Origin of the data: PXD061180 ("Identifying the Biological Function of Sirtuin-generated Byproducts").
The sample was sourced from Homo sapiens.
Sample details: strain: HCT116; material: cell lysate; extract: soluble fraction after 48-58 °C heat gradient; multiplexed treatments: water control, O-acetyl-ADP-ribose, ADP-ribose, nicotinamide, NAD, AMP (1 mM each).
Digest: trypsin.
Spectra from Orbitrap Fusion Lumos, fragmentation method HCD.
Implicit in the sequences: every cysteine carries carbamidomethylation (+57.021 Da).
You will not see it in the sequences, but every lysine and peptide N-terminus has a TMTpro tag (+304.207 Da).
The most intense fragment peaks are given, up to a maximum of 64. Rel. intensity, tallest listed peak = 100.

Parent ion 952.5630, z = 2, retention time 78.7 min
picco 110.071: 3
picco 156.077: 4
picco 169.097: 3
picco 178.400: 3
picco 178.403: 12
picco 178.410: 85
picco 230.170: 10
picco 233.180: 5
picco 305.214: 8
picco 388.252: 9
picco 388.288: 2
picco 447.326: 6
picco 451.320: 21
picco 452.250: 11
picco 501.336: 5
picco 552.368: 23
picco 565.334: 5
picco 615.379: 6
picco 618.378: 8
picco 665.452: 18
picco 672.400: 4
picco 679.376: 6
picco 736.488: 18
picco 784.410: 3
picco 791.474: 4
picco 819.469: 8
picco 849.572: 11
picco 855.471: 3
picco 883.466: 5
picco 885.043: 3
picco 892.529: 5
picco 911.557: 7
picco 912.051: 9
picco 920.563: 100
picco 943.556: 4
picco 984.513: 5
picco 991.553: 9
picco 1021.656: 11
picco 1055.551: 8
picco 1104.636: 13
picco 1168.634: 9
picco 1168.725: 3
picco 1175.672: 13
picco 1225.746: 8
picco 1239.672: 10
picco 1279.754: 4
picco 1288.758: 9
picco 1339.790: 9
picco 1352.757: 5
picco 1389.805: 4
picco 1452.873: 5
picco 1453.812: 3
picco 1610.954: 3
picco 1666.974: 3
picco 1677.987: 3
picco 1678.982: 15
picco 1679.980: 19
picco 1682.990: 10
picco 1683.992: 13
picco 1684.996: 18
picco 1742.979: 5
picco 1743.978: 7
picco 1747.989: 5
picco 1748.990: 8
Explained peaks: whole tag 305.214; y1 451.320; b1 452.250; b2-CH4SO 501.336; y2 552.368; b2 565.334; b3-CH4SO 615.379; y3 665.452; b4-CH4SO 672.400; b3 679.376; y4 736.488; b5-CH4SO 819.469; y5 849.572; a5 855.471; b5 883.466; p-CH4SO++ 920.563; p-H2O++ 943.556; b6 984.513; b7-CH4SO 991.553; y7 1021.656; b7 1055.551; b8-CH4SO 1104.636; b8 1168.634; y8 1168.725; b9-CH4SO 1175.672; y9 1225.746; b9 1239.672; b10-CH4SO 1288.758; y10 1339.790; b10 1352.757; b11-CH4SO 1389.805; y11 1452.873; b11 1453.812
Call: M(+15.99)INGFTALALTK
Certainty: almost certain, 99%
Molecular formula: C74[13C]14H148N16[15N]4O23S
Calculated monoisotopic mass: 1903.1098 Da
Error: +0.9 ppm
Share of listed intensity explained: 56%
Bond coverage: 11 of 11
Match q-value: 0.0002
From protein: Adenylosuccinate synthetase isozyme 2 (ADSS2, P30520)
Location: 351-362
Organism: Homo sapiens
Termini: one end was not made by the enzyme